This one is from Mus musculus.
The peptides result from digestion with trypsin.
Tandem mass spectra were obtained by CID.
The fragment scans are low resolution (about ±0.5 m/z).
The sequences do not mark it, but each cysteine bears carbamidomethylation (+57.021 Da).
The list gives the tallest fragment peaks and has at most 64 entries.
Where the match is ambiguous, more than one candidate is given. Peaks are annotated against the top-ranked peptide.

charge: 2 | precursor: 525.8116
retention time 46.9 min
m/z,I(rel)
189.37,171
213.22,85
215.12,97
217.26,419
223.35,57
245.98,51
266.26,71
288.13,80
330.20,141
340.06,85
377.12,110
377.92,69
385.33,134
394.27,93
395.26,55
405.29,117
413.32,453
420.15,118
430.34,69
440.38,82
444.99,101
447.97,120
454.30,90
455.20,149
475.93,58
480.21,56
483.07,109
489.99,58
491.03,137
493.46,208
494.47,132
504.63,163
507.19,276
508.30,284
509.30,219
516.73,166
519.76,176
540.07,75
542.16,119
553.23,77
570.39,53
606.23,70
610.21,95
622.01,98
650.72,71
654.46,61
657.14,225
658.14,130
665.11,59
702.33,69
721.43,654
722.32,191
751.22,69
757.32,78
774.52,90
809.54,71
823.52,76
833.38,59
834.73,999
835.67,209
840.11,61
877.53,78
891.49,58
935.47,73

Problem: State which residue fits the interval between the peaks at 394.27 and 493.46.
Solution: It works out to 99.19, which fits valine (V) (residue mass 99.07).

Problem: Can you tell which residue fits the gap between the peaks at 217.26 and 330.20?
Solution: Observed 112.94, residue mass 113.08, matched to leucine or isoleucine (L/I).

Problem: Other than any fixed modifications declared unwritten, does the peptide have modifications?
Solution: Yes, the peptide bears a heavy SILAC label on K9.

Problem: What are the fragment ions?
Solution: 217.26 [b2], 266.26 [y2], 330.20 [b3], 394.27 [y3], 493.46 [y4], 516.73 [precursor-H2O++], 721.43 [y6], 722.32 [y6 isotope], 834.73 [y7], 835.67 [y7 isotope]

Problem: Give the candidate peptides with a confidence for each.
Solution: SEIDLVQIK[+6.0201]
Estimated probability: 99%
Lower-ranked matches: n/a

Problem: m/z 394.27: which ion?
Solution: The ion y3 gives the peak at m/z 394.27; it corresponds to the last 3 residues (QIK), charge 1+.

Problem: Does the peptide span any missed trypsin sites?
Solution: Count: 0.

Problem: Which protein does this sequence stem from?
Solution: Annexin A7 (Anxa7, Q07076), residues 422 to 430.

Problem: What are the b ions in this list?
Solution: b2 and b3.